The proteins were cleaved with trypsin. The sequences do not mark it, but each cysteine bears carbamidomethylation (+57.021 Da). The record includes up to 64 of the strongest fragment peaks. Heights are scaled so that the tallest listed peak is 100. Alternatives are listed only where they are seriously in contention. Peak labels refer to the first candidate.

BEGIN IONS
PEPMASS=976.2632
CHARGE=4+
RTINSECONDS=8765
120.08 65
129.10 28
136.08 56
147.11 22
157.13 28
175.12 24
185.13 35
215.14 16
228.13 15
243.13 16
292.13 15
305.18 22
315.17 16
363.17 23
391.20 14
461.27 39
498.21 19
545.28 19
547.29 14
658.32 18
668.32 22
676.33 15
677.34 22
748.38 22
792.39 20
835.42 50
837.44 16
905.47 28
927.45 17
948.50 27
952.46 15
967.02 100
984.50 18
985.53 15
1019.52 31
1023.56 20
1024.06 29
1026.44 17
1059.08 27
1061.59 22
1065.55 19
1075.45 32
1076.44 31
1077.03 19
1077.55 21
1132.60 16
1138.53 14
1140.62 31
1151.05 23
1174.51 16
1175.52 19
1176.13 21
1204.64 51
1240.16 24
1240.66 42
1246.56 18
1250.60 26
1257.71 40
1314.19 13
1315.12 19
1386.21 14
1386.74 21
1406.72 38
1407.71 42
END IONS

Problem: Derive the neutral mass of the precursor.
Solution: Evaluating 4 × (m/z − 1.00728) gives 3901.024 Da.

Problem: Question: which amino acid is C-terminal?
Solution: Lysine (K)

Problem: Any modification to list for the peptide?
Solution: No reportable modification.

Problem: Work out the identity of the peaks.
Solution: y1+ (147.11); y3+ (305.18); y5+ (461.27); y7+ (677.34); y8+ (748.38); y9+ (835.42); y10+ (948.50); y11+ (1061.59); y13+ (1257.71); y14+ (1386.74); y19++ (967.02); y20++ (1023.56); y21++ (1059.08); y22++ (1140.62); y23++ (1176.13); y24++ (1204.64); y25++ (1240.16); b7+ (792.39); b8+ (905.47); b10+ (1019.52); b11+ (1132.60); y1-H2O+ (129.10); int(AL-CO) (157.13); int(AL) (185.13); int(IGG) (228.13); int(GSF) (292.13); int(GIGS) (315.17); int(GSFA) (363.17); int(FDK) (391.20); int(PTGYK) (547.29); int(PTGYKE) (676.33); imm F (120.08); imm Y (136.08); y20++ 13C (1024.06); y25++ 13C (1240.66)

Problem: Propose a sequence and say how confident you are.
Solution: STFDKNVIGGIGSFAGAYALPTGYKEPVILSATDGVGTK
Confidence: almost certain, 99%

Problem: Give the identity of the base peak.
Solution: Identity of m/z 967.02: y19++ - the last 19 residues (PTGYKEPVILSATDGVGTK), charge 2+.